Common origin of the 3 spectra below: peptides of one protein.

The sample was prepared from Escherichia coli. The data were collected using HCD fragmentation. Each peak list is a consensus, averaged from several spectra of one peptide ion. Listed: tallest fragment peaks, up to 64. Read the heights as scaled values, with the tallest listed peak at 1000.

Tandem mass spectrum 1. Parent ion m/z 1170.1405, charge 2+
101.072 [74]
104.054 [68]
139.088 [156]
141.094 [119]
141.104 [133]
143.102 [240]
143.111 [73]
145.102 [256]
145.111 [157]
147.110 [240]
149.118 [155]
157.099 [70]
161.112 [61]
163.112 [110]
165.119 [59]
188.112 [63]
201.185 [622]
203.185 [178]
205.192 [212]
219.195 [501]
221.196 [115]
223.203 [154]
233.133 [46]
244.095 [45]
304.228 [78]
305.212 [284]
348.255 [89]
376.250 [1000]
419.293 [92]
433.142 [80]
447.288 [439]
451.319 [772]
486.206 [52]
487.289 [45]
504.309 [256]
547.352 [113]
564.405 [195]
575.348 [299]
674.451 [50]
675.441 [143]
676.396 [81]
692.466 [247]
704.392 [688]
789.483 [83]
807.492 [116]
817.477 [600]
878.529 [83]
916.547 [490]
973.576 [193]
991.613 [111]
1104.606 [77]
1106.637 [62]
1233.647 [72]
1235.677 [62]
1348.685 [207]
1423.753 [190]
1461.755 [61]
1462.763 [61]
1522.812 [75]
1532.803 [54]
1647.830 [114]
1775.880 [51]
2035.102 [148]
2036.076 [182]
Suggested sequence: (+304.21)-AAGAELVGMEDLADQIK(+304.21) (prob. 99%)
Marked peaks:
101.072 [74] = imm. Q
104.054 [68] = imm. M
139.088 [156] = unassigned
141.094 [119] = unassigned
141.104 [133] = unassigned
143.102 [240] = unassigned
143.111 [73] = unassigned
145.102 [256] = unassigned
145.111 [157] = unassigned
147.110 [240] = unassigned
149.118 [155] = unassigned
157.099 [70] = internal VG
161.112 [61] = unassigned
163.112 [110] = unassigned
165.119 [59] = unassigned
188.112 [63] = unassigned
201.185 [622] = unassigned
203.185 [178] = unassigned
205.192 [212] = unassigned
219.195 [501] = unassigned
221.196 [115] = unassigned
223.203 [154] = unassigned
233.133 [46] = unassigned
244.095 [45] = internal DQ
304.228 [78] = unassigned
305.212 [284] = tag ion
348.255 [89] = a1
376.250 [1000] = b1
419.293 [92] = a2
433.142 [80] = internal GMED
447.288 [439] = b2
451.319 [772] = y1
486.206 [52] = unassigned
487.289 [45] = unassigned
504.309 [256] = b3
547.352 [113] = a4
564.405 [195] = y2
575.348 [299] = b4
674.451 [50] = y3-H2O
675.441 [143] = y3-NH3
676.396 [81] = a5
692.466 [247] = y3
704.392 [688] = b5
789.483 [83] = y4-H2O
807.492 [116] = y4
817.477 [600] = b6
878.529 [83] = y5
916.547 [490] = b7
973.576 [193] = b8
991.613 [111] = y6
1104.606 [77] = b9
1106.637 [62] = y7
1233.647 [72] = b10
1235.677 [62] = y8
1348.685 [207] = b11
1423.753 [190] = y10
1461.755 [61] = b12
1462.763 [61] = b12 isotope
1522.812 [75] = y11
1532.803 [54] = b13
1647.830 [114] = b14
1775.880 [51] = b15
2035.102 [148] = unassigned
2036.076 [182] = unassigned

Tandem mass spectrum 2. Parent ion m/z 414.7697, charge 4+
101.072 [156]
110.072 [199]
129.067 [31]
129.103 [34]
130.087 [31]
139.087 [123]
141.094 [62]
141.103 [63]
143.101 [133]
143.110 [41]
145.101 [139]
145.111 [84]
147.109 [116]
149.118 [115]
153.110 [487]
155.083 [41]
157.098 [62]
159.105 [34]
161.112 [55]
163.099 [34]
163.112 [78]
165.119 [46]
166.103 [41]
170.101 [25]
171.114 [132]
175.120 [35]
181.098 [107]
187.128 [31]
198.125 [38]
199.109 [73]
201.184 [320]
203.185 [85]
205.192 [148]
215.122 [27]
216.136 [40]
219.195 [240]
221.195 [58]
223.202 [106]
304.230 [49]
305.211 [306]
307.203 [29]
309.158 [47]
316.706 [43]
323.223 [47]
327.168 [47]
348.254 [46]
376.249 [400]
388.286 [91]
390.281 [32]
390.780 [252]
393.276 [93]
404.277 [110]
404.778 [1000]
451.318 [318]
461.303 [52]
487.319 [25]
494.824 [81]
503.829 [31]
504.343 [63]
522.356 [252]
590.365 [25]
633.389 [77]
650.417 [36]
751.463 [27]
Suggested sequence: (+304.21)-AK(+304.21)PTQAK(+304.21) (prob. 99%)
Marked peaks:
101.072 [156] = imm. Q
110.072 [199] = unassigned
129.067 [31] = unassigned
129.103 [34] = unassigned
130.087 [31] = unassigned
139.087 [123] = unassigned
141.094 [62] = unassigned
141.103 [63] = unassigned
143.101 [133] = unassigned
143.110 [41] = unassigned
145.101 [139] = unassigned
145.111 [84] = unassigned
147.109 [116] = unassigned
149.118 [115] = unassigned
153.110 [487] = unassigned
155.083 [41] = unassigned
157.098 [62] = unassigned
159.105 [34] = unassigned
161.112 [55] = unassigned
163.099 [34] = unassigned
163.112 [78] = unassigned
165.119 [46] = unassigned
166.103 [41] = unassigned
170.101 [25] = unassigned
171.114 [132] = unassigned
175.120 [35] = unassigned
181.098 [107] = unassigned
187.128 [31] = unassigned
198.125 [38] = unassigned
199.109 [73] = unassigned
201.184 [320] = unassigned
203.185 [85] = unassigned
205.192 [148] = unassigned
215.122 [27] = unassigned
216.136 [40] = unassigned
219.195 [240] = unassigned
221.195 [58] = unassigned
223.202 [106] = unassigned
304.230 [49] = unassigned
305.211 [306] = tag ion
307.203 [29] = unassigned
309.158 [47] = internal PTQ-H2O
316.706 [43] = unassigned
323.223 [47] = unassigned
327.168 [47] = internal PTQ
348.254 [46] = a1
376.249 [400] = b1
388.286 [91] = unassigned
390.281 [32] = unassigned
390.780 [252] = unassigned
393.276 [93] = unassigned
404.277 [110] = unassigned
404.778 [1000] = b2^2+
451.318 [318] = y1
461.303 [52] = unassigned
487.319 [25] = unassigned
494.824 [81] = b4-H2O^2+
503.829 [31] = b4^2+
504.343 [63] = y2-H2O
522.356 [252] = y2
590.365 [25] = unassigned
633.389 [77] = y3-NH3
650.417 [36] = y3
751.463 [27] = y4

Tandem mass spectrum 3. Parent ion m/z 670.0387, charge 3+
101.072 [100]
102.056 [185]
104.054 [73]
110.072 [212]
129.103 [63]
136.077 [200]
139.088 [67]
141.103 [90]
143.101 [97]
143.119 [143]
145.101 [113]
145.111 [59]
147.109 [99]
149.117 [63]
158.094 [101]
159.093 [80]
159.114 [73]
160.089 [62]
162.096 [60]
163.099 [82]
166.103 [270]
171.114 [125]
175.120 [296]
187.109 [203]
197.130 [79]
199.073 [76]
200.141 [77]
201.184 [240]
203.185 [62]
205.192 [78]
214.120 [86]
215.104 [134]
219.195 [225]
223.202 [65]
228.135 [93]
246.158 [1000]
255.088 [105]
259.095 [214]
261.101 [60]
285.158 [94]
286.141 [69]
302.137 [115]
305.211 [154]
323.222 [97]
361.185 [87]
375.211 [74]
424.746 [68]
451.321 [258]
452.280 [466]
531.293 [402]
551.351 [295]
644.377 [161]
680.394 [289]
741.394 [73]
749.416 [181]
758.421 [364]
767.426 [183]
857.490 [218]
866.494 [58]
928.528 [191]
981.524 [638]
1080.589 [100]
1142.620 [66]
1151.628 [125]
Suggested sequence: (+304.21)-FVESVDVAVNLGIDAR (prob. 99%)
Marked peaks:
101.072 [100] = unassigned
102.056 [185] = imm. E
104.054 [73] = unassigned
110.072 [212] = unassigned
129.103 [63] = unassigned
136.077 [200] = unassigned
139.088 [67] = unassigned
141.103 [90] = unassigned
143.101 [97] = unassigned
143.119 [143] = internal VA-CO
145.101 [113] = unassigned
145.111 [59] = unassigned
147.109 [99] = unassigned
149.117 [63] = unassigned
158.094 [101] = y1-NH3
159.093 [80] = unassigned
159.114 [73] = internal SV-CO
160.089 [62] = unassigned
162.096 [60] = unassigned
163.099 [82] = unassigned
166.103 [270] = unassigned
171.114 [125] = internal VA
175.120 [296] = y1
187.109 [203] = internal SV
197.130 [79] = unassigned
199.073 [76] = unassigned
200.141 [77] = internal NL-CO
201.184 [240] = unassigned
203.185 [62] = unassigned
205.192 [78] = unassigned
214.120 [86] = internal VN
215.104 [134] = internal VD
219.195 [225] = unassigned
223.202 [65] = unassigned
228.135 [93] = internal NL
246.158 [1000] = y2
255.088 [105] = unassigned
259.095 [214] = unassigned
261.101 [60] = unassigned
285.158 [94] = internal AVN
286.141 [69] = internal DVA
302.137 [115] = internal SVD
305.211 [154] = tag ion
323.222 [97] = unassigned
361.185 [87] = y3
375.211 [74] = unassigned
424.746 [68] = unassigned
451.321 [258] = unassigned
452.280 [466] = b1
531.293 [402] = y5
551.351 [295] = b2
644.377 [161] = y6
680.394 [289] = b3
741.394 [73] = y7-NH3
749.416 [181] = b4-H2O
758.421 [364] = y7
767.426 [183] = b4
857.490 [218] = y8
866.494 [58] = b5
928.528 [191] = y9
981.524 [638] = b6
1080.589 [100] = b7
1142.620 [66] = y11
1151.628 [125] = b8

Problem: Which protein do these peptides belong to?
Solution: Large ribosomal subunit protein uL1 (rplA, P0A7L0).

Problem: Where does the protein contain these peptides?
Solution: FVESVDVAVNLGIDAR (38-53), AAGAELVGMEDLADQIK (89-105), AKPTQAK (199-205).

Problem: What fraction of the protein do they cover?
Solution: Coverage: 40 of 234 residues, 17%.